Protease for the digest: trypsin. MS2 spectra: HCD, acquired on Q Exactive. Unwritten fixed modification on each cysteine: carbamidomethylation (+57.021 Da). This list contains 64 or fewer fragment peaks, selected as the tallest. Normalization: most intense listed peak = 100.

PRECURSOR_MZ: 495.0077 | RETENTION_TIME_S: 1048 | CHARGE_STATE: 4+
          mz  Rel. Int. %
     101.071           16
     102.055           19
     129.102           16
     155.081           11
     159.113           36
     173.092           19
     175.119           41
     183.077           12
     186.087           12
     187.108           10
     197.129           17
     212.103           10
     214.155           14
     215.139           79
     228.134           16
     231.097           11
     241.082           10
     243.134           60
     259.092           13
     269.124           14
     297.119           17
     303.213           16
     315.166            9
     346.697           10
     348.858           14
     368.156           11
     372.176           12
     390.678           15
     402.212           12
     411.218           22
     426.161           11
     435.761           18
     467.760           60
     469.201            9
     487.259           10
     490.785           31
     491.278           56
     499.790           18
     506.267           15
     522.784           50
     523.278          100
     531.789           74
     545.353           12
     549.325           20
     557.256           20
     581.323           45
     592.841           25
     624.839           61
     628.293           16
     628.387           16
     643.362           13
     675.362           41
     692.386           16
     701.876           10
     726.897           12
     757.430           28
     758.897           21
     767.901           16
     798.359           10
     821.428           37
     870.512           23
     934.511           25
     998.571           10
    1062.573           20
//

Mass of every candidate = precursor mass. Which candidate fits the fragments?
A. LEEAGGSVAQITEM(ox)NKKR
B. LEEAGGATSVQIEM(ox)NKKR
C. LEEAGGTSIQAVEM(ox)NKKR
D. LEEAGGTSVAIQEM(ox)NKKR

B, which is LEEAGGATSVQIEM(ox)NKKR. Count of matched b and y ions: 11 for A, 19 for B, 11 for C and 13 for D.

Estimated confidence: firm, 99%
Fragment matches: y8-NH3^2 523.278, a2 215.139, y8^2 531.789, y10^2 624.839, b2 243.134, y7^2 467.760, y8-H2O^2 522.784, y9^2 581.323, y1 175.119, y11^2 675.362, y6 821.428, int SV-CO 159.113, y6-CH4SO 757.430, y7 934.511, y10-CH4SO^2 592.841, y7-CH4SO 870.512, y6^2 411.218, y14-H2O^2 758.897, y9-CH4SO^2 549.325, b6 557.256, y8 1062.573, immonium E 102.055, int AT 173.092, y8-CH4SO^2 499.790, y7-CH4SO^2 435.761, immonium Q 101.071, y5 692.386, y5-CH4SO 628.387, y2 303.213, b7 628.293, int VQ 228.134, y14^2 767.901, y11-CH4SO^2 643.362, int EE 259.092, int AGG 186.087, y4 545.353, y6-H2O^2 402.212, b3 372.176, int EE-CO 231.097, int AT-H2O 155.081, b9-H2O 798.359, y8-CH4SO 998.571, int SV 187.108, y12-H2O^2 701.876, int EE-H2O 241.082, y5^2 346.697, int SVQ 315.166